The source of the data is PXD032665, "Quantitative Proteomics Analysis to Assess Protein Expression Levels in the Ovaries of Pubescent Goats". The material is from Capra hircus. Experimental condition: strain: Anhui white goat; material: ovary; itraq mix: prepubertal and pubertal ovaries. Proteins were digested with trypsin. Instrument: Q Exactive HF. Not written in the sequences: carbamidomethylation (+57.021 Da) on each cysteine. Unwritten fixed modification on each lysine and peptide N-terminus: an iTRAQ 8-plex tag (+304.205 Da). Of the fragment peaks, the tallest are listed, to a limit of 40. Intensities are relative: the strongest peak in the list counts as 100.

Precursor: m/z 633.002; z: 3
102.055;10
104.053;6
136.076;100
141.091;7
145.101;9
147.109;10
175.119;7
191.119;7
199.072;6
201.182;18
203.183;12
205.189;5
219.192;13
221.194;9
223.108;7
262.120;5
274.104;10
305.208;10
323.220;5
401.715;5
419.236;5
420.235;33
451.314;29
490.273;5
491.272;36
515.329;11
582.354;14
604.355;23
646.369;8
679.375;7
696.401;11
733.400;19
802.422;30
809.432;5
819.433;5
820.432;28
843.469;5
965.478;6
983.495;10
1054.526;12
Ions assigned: [(451.314, "y1"), (582.354, "y2"), (696.401, "y3"), (843.469, "y4"), (420.235, "b1"), (491.272, "b2"), (604.355, "b3"), (733.400, "b4"), (820.432, "b5"), (983.495, "b6"), (1054.526, "b7"), (679.375, "y3-NH3"), (802.422, "b5-H2O"), (965.478, "b6-H2O"), (102.055, "E immonium"), (104.053, "M immonium"), (136.076, "Y immonium"), (305.208, "tag ion")]
Shortlist:
- N(deam)ALESYAFNMK [99%]
PTMs: deamidation on N1
Chemical formula: C71[13C]14H133N19[15N]2O25S
Explained intensity: 69%
Bonds covered: 10 of 10
Measured neutral mass: 1895.984 Da